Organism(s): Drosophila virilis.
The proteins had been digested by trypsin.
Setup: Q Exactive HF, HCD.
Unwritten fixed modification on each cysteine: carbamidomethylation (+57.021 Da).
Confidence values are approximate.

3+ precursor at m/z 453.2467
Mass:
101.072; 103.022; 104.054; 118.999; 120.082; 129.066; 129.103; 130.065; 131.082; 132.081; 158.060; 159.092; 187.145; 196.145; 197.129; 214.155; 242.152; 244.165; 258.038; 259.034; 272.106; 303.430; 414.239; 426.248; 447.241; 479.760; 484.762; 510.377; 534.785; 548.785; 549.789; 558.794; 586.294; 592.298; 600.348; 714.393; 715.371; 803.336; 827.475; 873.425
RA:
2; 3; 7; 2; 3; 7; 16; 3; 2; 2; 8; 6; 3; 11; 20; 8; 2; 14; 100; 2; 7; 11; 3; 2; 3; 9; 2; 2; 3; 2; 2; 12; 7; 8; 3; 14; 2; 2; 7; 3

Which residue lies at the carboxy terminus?
Lysine, i.e. K.

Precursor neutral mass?
1356.718 Da, found by subtracting 1.00728 from the m/z and multiplying the difference by 3.

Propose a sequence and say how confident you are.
{"QIGTMLNAREPK": "secure"}

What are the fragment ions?
y2 at 244.17, y5 at 600.35, y6 at 714.39, y7 at 827.48, y7++ at 414.24, y8++ at 479.76, y10++ at 558.79, b2 at 242.15, y1-H2O at 129.10, y10-H2O++ at 549.79, b10-H2O++ at 548.79, a1 at 101.07, a2 at 214.16, precursor-H2O+++ at 447.24, immonium M at 104.05

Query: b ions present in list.
b2.

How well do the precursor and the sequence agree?
By calculation the m/z is 453.2467, which means an error of -0.1 ppm.

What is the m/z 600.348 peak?
The m/z 600.348 peak is y5, meaning the last 5 residues (AREPK), charge 1+.